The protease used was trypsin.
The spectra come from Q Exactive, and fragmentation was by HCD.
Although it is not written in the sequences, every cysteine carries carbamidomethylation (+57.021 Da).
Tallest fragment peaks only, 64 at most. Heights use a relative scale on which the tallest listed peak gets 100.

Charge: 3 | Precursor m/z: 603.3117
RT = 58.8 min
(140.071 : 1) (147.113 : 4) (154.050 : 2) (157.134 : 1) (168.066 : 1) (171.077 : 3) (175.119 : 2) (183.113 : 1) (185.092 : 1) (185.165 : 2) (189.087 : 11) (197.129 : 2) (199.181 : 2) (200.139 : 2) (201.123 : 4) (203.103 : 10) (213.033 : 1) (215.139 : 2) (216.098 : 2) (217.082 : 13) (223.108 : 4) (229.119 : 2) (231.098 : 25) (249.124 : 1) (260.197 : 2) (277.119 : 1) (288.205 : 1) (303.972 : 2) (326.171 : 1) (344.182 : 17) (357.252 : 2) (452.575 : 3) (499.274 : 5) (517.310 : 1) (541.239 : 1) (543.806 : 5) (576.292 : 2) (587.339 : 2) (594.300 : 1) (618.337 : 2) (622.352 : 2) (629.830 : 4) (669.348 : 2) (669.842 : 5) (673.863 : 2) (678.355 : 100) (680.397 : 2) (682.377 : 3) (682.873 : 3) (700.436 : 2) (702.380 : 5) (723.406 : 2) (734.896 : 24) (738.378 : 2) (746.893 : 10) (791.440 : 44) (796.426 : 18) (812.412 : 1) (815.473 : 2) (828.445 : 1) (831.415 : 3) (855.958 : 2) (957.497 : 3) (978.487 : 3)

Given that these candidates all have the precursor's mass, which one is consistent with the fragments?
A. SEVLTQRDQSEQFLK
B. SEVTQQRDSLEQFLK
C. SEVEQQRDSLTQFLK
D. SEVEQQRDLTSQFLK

D - SEVEQQRDLTSQFLK.

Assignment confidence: near certain
Fragment ions: y13^2 = 796.426 | b2 = 217.082 | a2 = 189.087 | y12^2 = 746.893 | y1 = 147.113 | y11^2 M+1 = 682.873 | y11^2 = 682.377 | b14^2 = 831.415 | y2 = 260.197 | y12-17^2 = 738.378 | y10^2 = 618.337 | y6 = 723.406 | y5 = 622.352 | y11-17^2 = 673.863 | y4-18 = 517.310